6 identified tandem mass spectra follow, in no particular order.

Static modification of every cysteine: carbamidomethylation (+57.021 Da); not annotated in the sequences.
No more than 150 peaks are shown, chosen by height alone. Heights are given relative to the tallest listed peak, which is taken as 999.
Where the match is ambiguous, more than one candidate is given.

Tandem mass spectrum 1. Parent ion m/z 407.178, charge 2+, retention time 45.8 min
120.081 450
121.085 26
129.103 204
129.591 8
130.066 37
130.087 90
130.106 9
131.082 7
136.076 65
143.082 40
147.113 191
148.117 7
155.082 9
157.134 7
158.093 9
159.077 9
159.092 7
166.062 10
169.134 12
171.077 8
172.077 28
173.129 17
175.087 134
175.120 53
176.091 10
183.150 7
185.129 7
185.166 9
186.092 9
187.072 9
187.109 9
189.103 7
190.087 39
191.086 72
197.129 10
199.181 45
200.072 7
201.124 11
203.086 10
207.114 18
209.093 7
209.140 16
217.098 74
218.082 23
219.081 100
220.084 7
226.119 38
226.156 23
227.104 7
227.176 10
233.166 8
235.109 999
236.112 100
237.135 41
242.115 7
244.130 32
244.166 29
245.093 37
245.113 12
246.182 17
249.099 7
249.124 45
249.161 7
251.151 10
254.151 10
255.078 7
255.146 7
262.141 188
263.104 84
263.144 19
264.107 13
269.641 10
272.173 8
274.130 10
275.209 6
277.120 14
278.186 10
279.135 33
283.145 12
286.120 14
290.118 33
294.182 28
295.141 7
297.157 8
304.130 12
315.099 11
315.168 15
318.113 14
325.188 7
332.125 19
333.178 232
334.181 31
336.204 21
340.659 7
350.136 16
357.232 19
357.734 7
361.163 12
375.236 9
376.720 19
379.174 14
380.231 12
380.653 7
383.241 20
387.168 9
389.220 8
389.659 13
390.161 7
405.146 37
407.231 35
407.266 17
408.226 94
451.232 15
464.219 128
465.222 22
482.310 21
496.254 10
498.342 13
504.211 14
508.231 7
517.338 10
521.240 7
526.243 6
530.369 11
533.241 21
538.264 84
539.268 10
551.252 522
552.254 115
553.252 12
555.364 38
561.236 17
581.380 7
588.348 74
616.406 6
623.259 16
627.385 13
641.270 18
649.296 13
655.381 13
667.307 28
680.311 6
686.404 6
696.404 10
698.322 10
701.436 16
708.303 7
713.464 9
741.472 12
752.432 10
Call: DFSMADK (prob. 99%)
Elemental formula: C34H52N8O13S
Theoretical neutral mass: 812.3375 Da
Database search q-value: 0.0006
Fragment matches: 147.113 is y1 | 262.141 is y2 | 333.178 is y3 | 464.219 is y4 | 551.252 is y5 | 698.322 is y6 | 263.104 is b2 | 350.136 is b3 | 129.103 is y1-H2O | 130.087 is y1-NH3 | 244.130 is y2-H2O | 245.113 is y2-NH3 | 315.168 is y3-H2O | 533.241 is y5-H2O | 680.311 is y6-H2O | 340.659 is y6-H2O++ | 245.093 is b2-H2O | 332.125 is b3-H2O | 235.109 is a2 | 159.077 is internal AD-CO | 187.072 is internal AD | 191.086 is internal SM-CO | 203.086 is internal MA | 219.081 is internal SM | 290.118 is internal SMA | 318.113 is internal MAD | 405.146 is internal SMAD | 120.081 is imm. F | 121.085 is imm. F isotope | 148.117 is y1 isotope | 220.084 is internal SM isotope | 236.112 is a2 isotope | 263.144 is y2 isotope | 264.107 is b2 isotope | 334.181 is y3 isotope | 465.222 is y4 isotope | 552.254 is y5 isotope

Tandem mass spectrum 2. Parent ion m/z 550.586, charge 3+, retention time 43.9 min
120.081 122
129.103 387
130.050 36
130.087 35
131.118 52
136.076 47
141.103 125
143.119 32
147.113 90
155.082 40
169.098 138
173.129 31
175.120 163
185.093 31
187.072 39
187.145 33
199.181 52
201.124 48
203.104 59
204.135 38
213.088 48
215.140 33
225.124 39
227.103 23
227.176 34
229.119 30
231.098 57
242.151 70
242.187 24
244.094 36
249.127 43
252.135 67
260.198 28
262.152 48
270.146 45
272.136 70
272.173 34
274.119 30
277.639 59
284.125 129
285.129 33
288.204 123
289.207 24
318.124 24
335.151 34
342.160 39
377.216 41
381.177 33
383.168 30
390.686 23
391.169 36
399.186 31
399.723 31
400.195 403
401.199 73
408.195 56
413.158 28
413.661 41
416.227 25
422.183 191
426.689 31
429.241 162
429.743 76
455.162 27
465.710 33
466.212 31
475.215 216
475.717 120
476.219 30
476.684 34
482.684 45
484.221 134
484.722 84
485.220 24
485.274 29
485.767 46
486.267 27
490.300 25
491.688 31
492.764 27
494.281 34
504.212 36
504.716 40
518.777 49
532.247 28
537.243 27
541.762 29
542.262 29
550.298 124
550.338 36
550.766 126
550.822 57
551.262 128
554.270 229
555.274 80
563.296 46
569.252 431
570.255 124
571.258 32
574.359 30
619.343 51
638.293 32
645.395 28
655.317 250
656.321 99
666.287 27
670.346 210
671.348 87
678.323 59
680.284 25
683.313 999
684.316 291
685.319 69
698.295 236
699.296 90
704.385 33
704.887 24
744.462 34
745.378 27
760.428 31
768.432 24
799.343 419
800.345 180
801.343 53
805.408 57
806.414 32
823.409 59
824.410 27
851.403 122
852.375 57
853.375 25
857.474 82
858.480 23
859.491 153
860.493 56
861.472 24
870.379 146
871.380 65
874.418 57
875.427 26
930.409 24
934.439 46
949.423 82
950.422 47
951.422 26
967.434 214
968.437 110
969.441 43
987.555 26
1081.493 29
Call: RDQPGEPATEFSCR (prob. 99%)
Elemental formula: C67H104N22O25S
Theoretical neutral mass: 1648.7264 Da
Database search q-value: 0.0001
Fragment matches: 175.120 is y1 | 335.151 is y2 | 422.183 is y3 | 569.252 is y4 | 698.295 is y5 | 799.343 is y6 | 870.379 is y7 | 967.434 is y8 | 484.221 is y8++ | 272.136 is b2 | 400.195 is b3 | 249.127 is b4++ | 554.270 is b5 | 277.639 is b5++ | 683.313 is b6 | 342.160 is b6++ | 390.686 is b7++ | 851.403 is b8 | 1081.493 is b10 | 318.124 is y2-NH3 | 680.284 is y5-H2O | 391.169 is y6-H2O++ | 852.375 is y7-H2O | 426.689 is y7-H2O++ | 949.423 is y8-H2O | 475.215 is y8-H2O++ | 383.168 is b3-NH3 | 537.243 is b5-NH3 | 666.287 is b6-NH3 | 934.439 is b9-H2O | 532.247 is b10-H2O++ | 655.317 is a6 | 823.409 is a8 | 141.103 is internal PA-CO | 155.082 is internal PG | 169.098 is internal PA | 187.072 is internal GE | 203.104 is internal TE-CO | 213.088 is internal TE-H2O | 227.103 is internal EP | 231.098 is internal TE | 244.094 is internal DQ | 252.135 is internal PAT-H2O | 270.146 is internal PAT | 284.125 is internal PGE | 381.177 is internal PGEP | 399.186 is internal EPAT | 120.081 is imm. F | 285.129 is internal PGE isotope | 401.199 is b3 isotope | 475.717 is y8-H2O++ isotope | 476.219 is y8-H2O++ 2nd isotope | 484.722 is y8++ isotope | 485.220 is y8++ 2nd isotope | 555.274 is b5 isotope | 570.255 is y4 isotope | 571.258 is y4 2nd isotope | 656.321 is a6 isotope | 684.316 is b6 isotope | 685.319 is b6 2nd isotope | 699.296 is y5 isotope | 800.345 is y6 isotope | 801.343 is y6 2nd isotope | 824.410 is a8 isotope | 853.375 is y7-H2O isotope | 871.380 is y7 isotope | 950.422 is y8-H2O isotope | 951.422 is y8-H2O 2nd isotope | 968.437 is y8 isotope | 969.441 is y8 2nd isotope

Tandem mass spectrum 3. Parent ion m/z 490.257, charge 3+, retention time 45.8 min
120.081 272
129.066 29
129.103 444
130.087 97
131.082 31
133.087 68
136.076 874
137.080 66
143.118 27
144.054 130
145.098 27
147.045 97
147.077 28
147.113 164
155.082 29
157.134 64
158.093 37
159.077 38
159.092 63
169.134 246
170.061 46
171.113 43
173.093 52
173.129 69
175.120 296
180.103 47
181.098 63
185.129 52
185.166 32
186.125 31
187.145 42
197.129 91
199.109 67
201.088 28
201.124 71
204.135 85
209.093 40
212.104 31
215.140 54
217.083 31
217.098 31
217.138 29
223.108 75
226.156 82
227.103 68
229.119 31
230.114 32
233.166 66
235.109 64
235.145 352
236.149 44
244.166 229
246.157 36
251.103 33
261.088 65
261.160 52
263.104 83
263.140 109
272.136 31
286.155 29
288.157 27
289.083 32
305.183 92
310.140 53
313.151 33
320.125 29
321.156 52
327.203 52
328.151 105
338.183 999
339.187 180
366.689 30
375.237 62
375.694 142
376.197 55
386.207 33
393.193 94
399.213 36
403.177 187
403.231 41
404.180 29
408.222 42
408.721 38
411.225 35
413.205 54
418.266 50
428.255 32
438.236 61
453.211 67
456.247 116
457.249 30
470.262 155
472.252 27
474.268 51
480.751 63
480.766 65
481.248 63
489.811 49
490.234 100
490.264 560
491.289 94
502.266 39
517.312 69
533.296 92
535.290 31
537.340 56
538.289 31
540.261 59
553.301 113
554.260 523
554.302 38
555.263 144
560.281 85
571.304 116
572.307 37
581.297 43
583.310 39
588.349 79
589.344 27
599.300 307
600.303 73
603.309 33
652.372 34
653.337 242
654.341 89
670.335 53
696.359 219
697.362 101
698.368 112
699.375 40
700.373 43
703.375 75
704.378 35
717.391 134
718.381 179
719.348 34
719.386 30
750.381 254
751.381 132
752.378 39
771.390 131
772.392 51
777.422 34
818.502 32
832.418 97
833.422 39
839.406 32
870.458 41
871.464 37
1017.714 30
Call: RDMPVVTAEPEPK (prob. 90%)
Elemental formula: C63H105N17O21S
Theoretical neutral mass: 1467.7392 Da
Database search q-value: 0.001
Fragment matches: 147.113 is y1 | 244.166 is y2 | 470.262 is y4 | 771.390 is y7 | 272.136 is b2 | 403.177 is b3 | 599.300 is b5 | 698.368 is b6 | 870.458 is b8 | 129.103 is y1-H2O | 130.087 is y1-NH3 | 226.156 is y2-H2O | 540.261 is b10-NH3++ | 571.304 is a5 | 404.180 is b3 isotope | 572.307 is a5 isotope | 600.303 is b5 isotope | 699.375 is b6 isotope | 772.392 is y7 isotope | 871.464 is b8 isotope
Looks chimeric with: YVKPTEPVTDYR (3+), giving 175.120 is y1 | 263.140 is b2 | 338.183 is y2 | 453.211 is y3 | 554.260 is y4 | 718.381 is b6 | 750.381 is y6

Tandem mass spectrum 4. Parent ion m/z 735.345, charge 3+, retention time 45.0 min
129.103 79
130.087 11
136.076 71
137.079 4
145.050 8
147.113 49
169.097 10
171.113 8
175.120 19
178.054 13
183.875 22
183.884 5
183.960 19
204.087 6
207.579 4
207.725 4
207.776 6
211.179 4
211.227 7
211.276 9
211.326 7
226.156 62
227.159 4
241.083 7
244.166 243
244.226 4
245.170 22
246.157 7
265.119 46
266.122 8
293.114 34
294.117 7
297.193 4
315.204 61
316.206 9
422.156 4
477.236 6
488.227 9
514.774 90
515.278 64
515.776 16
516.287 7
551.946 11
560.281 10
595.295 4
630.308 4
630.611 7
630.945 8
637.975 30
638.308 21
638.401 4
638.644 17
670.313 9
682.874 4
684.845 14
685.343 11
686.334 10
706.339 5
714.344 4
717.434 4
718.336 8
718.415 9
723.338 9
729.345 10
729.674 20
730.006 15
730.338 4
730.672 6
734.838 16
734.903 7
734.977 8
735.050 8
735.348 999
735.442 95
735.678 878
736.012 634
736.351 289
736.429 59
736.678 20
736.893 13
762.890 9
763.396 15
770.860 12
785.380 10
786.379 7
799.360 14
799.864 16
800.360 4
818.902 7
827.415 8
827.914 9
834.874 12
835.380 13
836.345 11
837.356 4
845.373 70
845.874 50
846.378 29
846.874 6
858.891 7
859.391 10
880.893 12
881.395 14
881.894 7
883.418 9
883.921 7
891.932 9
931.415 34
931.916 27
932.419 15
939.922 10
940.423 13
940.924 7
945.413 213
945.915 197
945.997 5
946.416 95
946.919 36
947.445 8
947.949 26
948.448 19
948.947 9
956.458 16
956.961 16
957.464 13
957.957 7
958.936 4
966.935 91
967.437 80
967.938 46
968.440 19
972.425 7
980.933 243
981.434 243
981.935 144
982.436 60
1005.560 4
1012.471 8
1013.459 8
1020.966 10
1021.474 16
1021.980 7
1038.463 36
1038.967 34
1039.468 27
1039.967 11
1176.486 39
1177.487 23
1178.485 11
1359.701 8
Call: YEEEERPNEIREDAEAPK (prob. 99%)
Elemental formula: C92H142N26O37
Theoretical neutral mass: 2203.0029 Da
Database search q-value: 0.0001
Fragment matches: 147.113 is y1 | 244.166 is y2 | 315.204 is y3 | 630.308 is y6 | 514.774 is y9++ | 684.845 is y12++ | 762.890 is y13++ | 827.415 is y14++ | 891.932 is y15++ | 956.458 is y16++ | 637.975 is y16+++ | 293.114 is b2 | 422.156 is b3 | 836.345 is b6 | 1176.486 is b9 | 723.338 is b11++ | 845.373 is b13++ | 880.893 is b14++ | 945.413 is b15++ | 980.933 is b16++ | 129.103 is y1-H2O | 130.087 is y1-NH3 | 226.156 is y2-H2O | 297.193 is y3-H2O | 818.902 is y14-NH3++ | 883.418 is y15-NH3++ | 947.445 is y16-H2O++ | 947.949 is y16-NH3++ | 1012.471 is y17-NH3++ | 972.425 is b16-NH3++ | 265.119 is a2 | 729.345 is parent-H2O+++ | 729.674 is parent-NH3+++ | 735.348 is parent+++ | 169.097 is internal AP | 136.076 is imm. Y | 137.079 is imm. Y isotope | 227.159 is y2-H2O isotope | 245.170 is y2 isotope | 266.122 is a2 isotope | 294.117 is b2 isotope | 316.206 is y3 isotope | 515.278 is y9++ isotope | 515.776 is y9++ 2nd isotope | 638.308 is y16+++ isotope | 638.644 is y16+++ 2nd isotope | 685.343 is y12++ isotope | 730.006 is parent-NH3+++ isotope | 730.338 is parent-NH3+++ 2nd isotope | 730.672 is parent-NH3+++ 3rd isotope | 735.678 is parent+++ isotope | 736.012 is parent+++ 2nd isotope | 736.351 is parent+++ 3rd isotope | 763.396 is y13++ isotope | 827.914 is y14++ isotope | 845.874 is b13++ isotope | 846.378 is b13++ 2nd isotope | 846.874 is b13++ 3rd isotope | 881.395 is b14++ isotope | 881.894 is b14++ 2nd isotope | 883.921 is y15-NH3++ isotope | 945.915 is b15++ isotope | 946.416 is b15++ 2nd isotope | 946.919 is b15++ 3rd isotope | 948.448 is y16-NH3++ isotope | 948.947 is y16-NH3++ 2nd isotope | 956.961 is y16++ isotope | 957.464 is y16++ 2nd isotope | 957.957 is y16++ 3rd isotope | 981.434 is b16++ isotope | 981.935 is b16++ 2nd isotope | 982.436 is b16++ 3rd isotope | 1177.487 is b9 isotope | 1178.485 is b9 2nd isotope

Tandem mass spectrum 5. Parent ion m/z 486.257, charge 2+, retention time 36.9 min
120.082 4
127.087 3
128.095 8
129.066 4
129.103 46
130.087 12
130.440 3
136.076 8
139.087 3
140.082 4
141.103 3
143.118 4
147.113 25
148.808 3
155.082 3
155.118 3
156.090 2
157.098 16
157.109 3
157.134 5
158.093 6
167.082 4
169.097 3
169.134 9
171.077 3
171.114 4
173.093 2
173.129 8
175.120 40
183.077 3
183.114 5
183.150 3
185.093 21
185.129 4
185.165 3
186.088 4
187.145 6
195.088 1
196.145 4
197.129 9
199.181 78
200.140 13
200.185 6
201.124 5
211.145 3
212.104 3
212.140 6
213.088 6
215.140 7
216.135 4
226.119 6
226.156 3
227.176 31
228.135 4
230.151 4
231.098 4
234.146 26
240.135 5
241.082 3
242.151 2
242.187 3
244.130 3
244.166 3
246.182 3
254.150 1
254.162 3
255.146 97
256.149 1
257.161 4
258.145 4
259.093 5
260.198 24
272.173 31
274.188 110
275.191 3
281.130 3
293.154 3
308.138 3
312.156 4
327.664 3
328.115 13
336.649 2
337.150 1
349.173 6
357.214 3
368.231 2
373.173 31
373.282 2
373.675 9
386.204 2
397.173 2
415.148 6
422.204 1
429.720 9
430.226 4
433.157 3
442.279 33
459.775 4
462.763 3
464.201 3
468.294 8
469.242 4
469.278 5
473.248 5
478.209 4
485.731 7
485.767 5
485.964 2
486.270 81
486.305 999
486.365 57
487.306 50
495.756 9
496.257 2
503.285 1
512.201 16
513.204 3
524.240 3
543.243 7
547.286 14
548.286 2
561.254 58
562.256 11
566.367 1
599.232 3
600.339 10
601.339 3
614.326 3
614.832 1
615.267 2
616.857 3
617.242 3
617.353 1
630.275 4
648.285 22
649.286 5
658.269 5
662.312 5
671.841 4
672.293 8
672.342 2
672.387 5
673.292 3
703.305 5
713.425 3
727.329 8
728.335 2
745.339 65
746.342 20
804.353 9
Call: IIPSPDDSK (prob. 99%)
Elemental formula: C42H70N10O16
Theoretical neutral mass: 970.4971 Da
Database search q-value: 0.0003
Fragment matches: 147.113 is y1 | 234.146 is y2 | 349.173 is y3 | 464.201 is y4 | 561.254 is y5 | 281.130 is y5++ | 648.285 is y6 | 745.339 is y7 | 373.173 is y7++ | 227.176 is b2 | 129.103 is y1-H2O | 130.087 is y1-NH3 | 216.135 is y2-H2O | 543.243 is y5-H2O | 630.275 is y6-H2O | 727.329 is y7-H2O | 199.181 is a2 | 328.115 is internal PDD | 397.173 is internal PSPD | 415.148 is internal SPDD | 512.201 is internal PSPDD | 599.232 is internal PSPDDS | 200.185 is a2 isotope | 373.675 is y7++ isotope | 513.204 is internal PSPDD isotope | 562.256 is y5 isotope | 649.286 is y6 isotope | 728.335 is y7-H2O isotope | 746.342 is y7 isotope

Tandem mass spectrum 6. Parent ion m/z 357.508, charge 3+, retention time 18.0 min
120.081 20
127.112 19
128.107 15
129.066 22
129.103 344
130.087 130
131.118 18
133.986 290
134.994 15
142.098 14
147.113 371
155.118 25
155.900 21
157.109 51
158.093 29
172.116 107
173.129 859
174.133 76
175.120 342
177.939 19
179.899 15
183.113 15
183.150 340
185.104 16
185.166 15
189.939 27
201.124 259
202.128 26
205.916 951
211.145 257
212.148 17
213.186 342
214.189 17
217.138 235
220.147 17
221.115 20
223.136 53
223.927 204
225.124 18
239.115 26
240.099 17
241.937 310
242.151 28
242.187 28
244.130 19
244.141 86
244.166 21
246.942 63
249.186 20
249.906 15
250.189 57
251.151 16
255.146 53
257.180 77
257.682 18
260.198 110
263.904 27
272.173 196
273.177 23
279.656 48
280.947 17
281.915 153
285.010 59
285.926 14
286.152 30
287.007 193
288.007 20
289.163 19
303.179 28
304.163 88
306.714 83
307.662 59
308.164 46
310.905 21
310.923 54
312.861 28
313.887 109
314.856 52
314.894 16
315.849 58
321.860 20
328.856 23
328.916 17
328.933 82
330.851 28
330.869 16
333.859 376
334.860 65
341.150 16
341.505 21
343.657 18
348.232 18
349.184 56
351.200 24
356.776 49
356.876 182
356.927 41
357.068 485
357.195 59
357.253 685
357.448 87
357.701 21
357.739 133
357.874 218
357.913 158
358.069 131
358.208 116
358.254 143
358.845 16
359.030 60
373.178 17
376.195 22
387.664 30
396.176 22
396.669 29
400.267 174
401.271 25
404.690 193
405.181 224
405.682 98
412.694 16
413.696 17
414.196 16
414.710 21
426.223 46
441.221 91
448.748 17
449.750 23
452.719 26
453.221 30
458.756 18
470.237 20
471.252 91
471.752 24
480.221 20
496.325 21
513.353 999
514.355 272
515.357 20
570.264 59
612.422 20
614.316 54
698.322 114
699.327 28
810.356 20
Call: MIQQEHER (prob. 90%)
Elemental formula: C43H71N15O15S
Theoretical neutral mass: 1069.4975 Da
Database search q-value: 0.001
Fragment matches: 175.120 is y1 | 304.163 is y2 | 441.221 is y3 | 221.115 is y3++ | 570.264 is y4 | 698.322 is y5 | 413.696 is y6++ | 470.237 is y7++ | 157.109 is y1-H2O | 158.093 is y1-NH3 | 286.152 is y2-H2O | 341.150 is y5-NH3++ | 404.690 is y6-H2O++ | 405.181 is y6-NH3++ | 217.138 is a2 | 405.682 is y6-NH3++ isotope | 414.196 is y6++ isotope | 699.327 is y5 isotope

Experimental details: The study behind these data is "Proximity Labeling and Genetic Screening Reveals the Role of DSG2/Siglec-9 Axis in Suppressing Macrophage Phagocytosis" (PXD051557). Organism of origin: Homo sapiens. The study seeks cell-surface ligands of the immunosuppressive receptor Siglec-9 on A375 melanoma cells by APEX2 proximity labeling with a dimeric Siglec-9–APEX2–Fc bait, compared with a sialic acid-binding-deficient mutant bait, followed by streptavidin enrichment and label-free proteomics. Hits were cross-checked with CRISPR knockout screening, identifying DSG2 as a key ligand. Sample conditions: strain: A375 melanoma cell line; material: cells; extract: streptavidin enrichment of biotinylated proteins. Digested with trypsin. MS2 spectra: HCD, acquired on Q Exactive.